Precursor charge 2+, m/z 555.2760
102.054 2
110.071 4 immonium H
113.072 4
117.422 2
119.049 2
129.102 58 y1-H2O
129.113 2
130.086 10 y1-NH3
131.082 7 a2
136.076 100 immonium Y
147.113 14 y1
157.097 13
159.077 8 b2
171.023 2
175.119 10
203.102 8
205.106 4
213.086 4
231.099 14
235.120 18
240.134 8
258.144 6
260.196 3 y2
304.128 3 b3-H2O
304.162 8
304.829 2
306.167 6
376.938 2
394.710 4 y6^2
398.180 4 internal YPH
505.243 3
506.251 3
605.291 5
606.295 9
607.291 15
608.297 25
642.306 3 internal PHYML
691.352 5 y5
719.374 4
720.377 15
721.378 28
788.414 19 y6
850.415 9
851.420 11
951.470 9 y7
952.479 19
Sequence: GTYPHYMLK
Chance of being right: 99%
Other candidates: none found
Molecular formula: C52H76N12O13S
Precursor error: -0.1 ppm
Matched intensity: 49%
Bond coverage: 5 of 8
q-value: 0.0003
Precursor neutral mass: 1108.537 Da
Order not shown by the fragments: G1-T2, H5-M7

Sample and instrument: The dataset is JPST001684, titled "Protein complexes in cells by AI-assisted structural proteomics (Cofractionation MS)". The sample analysed here came from Bacillus subtilis subsp. subtilis str. 168. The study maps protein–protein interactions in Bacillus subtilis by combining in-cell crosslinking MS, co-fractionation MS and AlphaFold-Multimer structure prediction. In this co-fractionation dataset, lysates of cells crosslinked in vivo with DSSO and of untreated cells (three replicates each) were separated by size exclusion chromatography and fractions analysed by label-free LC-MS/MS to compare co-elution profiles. Sample details: strain: 168. Digestion enzyme: trypsin. Instrument: Q Exactive.